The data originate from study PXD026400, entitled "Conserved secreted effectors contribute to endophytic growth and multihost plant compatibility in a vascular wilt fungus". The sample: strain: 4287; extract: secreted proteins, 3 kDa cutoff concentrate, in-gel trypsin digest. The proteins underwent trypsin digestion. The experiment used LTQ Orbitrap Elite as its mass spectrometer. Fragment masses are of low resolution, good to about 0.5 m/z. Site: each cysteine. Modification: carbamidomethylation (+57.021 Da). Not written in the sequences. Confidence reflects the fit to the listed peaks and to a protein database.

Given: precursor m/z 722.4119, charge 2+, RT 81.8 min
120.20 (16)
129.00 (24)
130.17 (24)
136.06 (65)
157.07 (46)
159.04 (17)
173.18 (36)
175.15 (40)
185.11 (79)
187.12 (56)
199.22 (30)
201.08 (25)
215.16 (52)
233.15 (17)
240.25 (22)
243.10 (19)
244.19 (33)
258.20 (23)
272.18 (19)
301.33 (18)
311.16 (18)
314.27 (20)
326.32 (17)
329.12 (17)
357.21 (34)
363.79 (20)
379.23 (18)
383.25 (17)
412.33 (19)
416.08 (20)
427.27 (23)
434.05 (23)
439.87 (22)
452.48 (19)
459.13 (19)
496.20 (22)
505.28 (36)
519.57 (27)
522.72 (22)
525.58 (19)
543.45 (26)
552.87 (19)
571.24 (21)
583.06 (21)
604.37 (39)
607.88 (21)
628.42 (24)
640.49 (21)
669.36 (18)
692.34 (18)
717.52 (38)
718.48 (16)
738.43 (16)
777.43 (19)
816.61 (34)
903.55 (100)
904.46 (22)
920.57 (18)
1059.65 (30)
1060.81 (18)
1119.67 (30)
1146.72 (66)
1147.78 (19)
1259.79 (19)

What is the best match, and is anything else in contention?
{"LALSGVSVLVASGDR": "almost certain"}

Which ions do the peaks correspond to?
a2 or y1-H2O 157.07
y1 175.15
b2 185.11
y2-H2O 272.18
y9++ 452.48
y5 505.28
y6 604.37
b7 628.42
y7 717.52
y7 iso1 718.48
y8 816.61
y9 903.55
y9 iso1 904.46
y11 1059.65
y11 iso1 1060.81
y12 1146.72
y12 iso1 1147.78
y13 1259.79

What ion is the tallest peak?
The ion observed at m/z 903.55 is y9. It represents the last 9 residues (SVLVASGDR), charge 1+.

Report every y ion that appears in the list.
y1, y5, y6, y7, y8, y9, y11, y12 and y13.

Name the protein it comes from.
Peptidase S53 domain-containing protein (FOXG_04542, A0A0J9UP42), residues 375 to 389.